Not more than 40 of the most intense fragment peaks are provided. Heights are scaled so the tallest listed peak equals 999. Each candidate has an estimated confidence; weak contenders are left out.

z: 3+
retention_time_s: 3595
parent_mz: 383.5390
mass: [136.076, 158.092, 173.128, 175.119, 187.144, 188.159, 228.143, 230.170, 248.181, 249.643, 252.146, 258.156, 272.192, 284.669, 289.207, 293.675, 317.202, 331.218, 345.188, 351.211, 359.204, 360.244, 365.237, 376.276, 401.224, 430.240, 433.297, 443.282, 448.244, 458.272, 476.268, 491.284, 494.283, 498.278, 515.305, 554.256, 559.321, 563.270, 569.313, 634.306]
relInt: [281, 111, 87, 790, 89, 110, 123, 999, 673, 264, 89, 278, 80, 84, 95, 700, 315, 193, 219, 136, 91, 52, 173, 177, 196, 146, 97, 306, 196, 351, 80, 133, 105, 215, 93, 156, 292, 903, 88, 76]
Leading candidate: [TMT6plex]-SMDAPSRR (0.99)
Molecular formula: C43[13C]4H82N15[15N]O15S
Intensity explained: 58%
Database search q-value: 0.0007
Order not shown by the fragments: P5-S6
Interpreted peaks:
158.092 y1-NH3
175.119 y1
230.170 intact tag
249.643 y4-NH3²⁺
258.156 y4²⁺
284.669 y5-H2O²⁺
289.207 a1
293.675 y5²⁺
317.202 b1
331.218 y2
401.224 y3-NH3
448.244 b2
498.278 y4-NH3
515.305 y4
563.270 b3
569.313 y5-NH3
634.306 b4

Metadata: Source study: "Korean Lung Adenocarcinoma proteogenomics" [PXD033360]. Species sampled: Homo sapiens. The sample: material: lung tissue; clinical group: never-smoker lung adenocarcinoma without EGFR or ALK alteration; extract: tryptic peptides, high-pH reversed-phase fraction, global proteome; fraction: 4. Protease used: trypsin. Tandem mass spectra were obtained on Q Exactive by means of HCD fragmentation.